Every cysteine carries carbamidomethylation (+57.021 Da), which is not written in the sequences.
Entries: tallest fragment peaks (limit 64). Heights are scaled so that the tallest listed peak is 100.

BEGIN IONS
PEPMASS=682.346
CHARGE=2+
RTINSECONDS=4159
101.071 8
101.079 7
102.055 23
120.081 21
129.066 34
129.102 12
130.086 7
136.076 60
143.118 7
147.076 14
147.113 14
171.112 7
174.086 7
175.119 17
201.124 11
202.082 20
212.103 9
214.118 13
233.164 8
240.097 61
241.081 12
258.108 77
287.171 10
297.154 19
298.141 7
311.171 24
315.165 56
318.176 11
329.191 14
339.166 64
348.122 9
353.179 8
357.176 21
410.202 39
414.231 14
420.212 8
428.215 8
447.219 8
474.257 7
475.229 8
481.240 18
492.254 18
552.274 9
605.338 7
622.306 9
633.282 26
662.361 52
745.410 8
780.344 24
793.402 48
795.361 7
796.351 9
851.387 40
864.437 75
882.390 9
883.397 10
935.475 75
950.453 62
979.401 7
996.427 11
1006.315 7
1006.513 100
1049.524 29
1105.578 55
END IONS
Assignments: 147.113 [y1 +K]; 318.176 [y4 +GGG]; 447.219 [y5 +E]; 633.282 [y7 +GE]; 780.344 [y8 +F]; 851.387 [y9 +A]; 950.453 [y10 +V]; 1049.524 [y11 +V]; 202.082 [b2 +NS]; 315.165 [b3 +L]; 414.231 [b4 +V]; 129.102 [y1-H2O]; 130.086 [y1-NH3]; 297.154 [b3-H2O]; 298.141 [b3-NH3]; 174.086 [a2]; 287.171 [a3]; 102.055 [E immonium]; 120.081 [F immonium]
Suggested sequence: NSLVVAFGEEGGGK, high
Modifications: none
Explained intensity: 27%
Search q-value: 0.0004
Precursor neutral mass: 1362.677 Da
Stretches of unproven order: N1-S2, G8-E9
Likely co-fragmented peptide: EQVAAAMGIYGPR [z=2] - 175.119 [y1]; 258.108 [b2]; 329.191 [y3]; 357.176 [b3]; 428.215 [b4]; 492.254 [y4]; 605.338 [y5]; 662.361 [y6]; 793.402 [y7]; 864.437 [y8]; 935.475 [y9]; 1006.513 [y10]; 1105.578 [y11]

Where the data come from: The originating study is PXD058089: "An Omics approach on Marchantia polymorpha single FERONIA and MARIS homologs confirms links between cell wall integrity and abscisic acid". Sample source (organism): Marchantia polymorpha. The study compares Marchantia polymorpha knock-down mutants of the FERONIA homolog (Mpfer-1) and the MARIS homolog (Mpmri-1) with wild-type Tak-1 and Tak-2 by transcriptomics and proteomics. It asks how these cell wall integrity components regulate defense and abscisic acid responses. Experimental condition: run type: fraction series; material: thallus with rhizoids; pooled conditions: Tak-1, Tak-2, Mpfer-1, Mpmri-1; extract: strong cation exchange fractionation; fraction: SCX fraction 6. The peptides come from proteins digested with trypsin. The mass spectrometer used was Q Exactive Plus, with HCD as the fragmentation method.